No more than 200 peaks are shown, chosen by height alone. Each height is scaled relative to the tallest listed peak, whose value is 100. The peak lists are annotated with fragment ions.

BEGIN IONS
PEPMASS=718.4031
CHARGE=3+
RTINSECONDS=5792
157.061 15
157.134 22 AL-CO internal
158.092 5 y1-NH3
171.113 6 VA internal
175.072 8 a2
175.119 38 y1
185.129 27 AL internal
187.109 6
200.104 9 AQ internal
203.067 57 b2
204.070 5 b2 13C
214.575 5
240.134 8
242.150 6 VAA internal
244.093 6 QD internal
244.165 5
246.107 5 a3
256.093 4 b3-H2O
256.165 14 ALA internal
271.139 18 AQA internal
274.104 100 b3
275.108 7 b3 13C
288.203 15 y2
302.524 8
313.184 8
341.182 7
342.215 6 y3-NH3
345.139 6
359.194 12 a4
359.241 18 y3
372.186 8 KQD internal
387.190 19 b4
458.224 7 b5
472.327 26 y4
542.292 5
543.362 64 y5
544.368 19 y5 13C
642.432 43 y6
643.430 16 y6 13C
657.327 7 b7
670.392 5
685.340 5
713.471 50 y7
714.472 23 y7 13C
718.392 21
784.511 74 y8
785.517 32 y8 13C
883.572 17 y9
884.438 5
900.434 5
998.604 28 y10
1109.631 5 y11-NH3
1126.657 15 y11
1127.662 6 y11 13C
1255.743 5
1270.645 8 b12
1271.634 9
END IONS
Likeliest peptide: SDALAQALEKQDVAAVALALR (0.99)
Precursor error: +1.1 ppm; Share of listed intensity explained: 87%; Bond coverage: 16 of 20; Protein: Dehydrogenase (NMQ05_15675, A0ACD4B4B5); Measured neutral mass: 2152.187 Da

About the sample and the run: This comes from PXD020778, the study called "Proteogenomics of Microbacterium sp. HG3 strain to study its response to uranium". This one is from Microbacterium sp. Experimental condition: strain: HG3. Digested with trypsin. Data acquired on Q Exactive HF.